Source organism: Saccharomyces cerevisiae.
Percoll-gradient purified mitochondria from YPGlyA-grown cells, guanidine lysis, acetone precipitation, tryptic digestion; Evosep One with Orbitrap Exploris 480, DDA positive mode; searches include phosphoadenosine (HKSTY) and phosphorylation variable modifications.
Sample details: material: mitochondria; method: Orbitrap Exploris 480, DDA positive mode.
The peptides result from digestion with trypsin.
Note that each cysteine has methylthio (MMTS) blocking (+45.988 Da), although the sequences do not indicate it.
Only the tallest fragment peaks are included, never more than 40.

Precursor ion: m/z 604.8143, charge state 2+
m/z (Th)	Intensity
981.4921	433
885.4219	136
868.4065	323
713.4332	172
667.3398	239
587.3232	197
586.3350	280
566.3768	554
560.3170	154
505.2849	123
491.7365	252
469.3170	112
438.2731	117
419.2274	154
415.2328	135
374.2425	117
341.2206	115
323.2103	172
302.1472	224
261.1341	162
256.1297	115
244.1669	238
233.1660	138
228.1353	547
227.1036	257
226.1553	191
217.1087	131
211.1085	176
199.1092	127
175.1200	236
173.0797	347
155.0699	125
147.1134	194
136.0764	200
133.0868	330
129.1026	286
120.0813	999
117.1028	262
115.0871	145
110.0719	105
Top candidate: VQLCTLMNIK (99%)
Chemical formula: C51H93N13O14S3
Bond coverage: 5 of 9
Source protein: Biotin synthase, mitochondrial (BIO2, P32451)
Protein's organism: Saccharomyces cerevisiae
Observed mass: 1207.614 Da
Order not fixed by the main ion series: V1-Q2, C4-L6, N8-I9
Explained peaks:
129.1026 y1-H2O
147.1134 y1
211.1085 b2-NH3
228.1353 b2
323.2103 b3-H2O
341.2206 b3
374.2425 y3
505.2849 y4
868.4065 y7
981.4921 y8